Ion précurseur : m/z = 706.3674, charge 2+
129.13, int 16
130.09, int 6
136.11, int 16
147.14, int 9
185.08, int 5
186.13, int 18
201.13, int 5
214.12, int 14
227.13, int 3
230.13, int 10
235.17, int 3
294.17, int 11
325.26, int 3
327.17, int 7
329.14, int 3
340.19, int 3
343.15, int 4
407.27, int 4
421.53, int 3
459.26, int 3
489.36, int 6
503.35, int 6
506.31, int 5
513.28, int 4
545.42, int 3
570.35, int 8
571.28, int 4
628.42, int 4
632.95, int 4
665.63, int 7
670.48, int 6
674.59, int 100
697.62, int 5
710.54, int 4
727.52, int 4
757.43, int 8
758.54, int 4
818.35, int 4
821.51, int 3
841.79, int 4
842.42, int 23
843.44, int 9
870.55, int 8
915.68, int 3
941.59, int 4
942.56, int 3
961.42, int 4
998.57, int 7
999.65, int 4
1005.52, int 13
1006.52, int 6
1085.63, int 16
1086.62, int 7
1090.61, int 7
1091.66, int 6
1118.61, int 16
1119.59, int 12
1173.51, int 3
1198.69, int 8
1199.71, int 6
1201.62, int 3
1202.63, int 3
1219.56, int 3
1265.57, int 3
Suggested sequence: ELNGYLEWIFK
Reliability: 0.55
Could also be: LPEEVSHMTQLK (0.05)
The fragments do not clearly separate these candidates.
Neutral mass: 1410.720 Da
Labelled peaks, taking the likeliest candidate:
129.13,y1-H2O
136.11,Imm-Y
147.14,y1
294.17,y2
329.14,a3
340.19,b3-NH3
407.27,y3
998.57,y7
999.65,y7+i
1005.52,b8
1006.52,b8+i
1090.61,a9
1118.61,b9
1119.59,b9+i
1265.57,b10

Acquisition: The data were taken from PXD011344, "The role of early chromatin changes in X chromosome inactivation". The specimen is from Mus musculus. Protein cleavage by trypsin. The measurements used Orbitrap Fusion as the mass spectrometer and HCD for fragmentation. Fragment masses are of low resolution, good to about 0.5 m/z.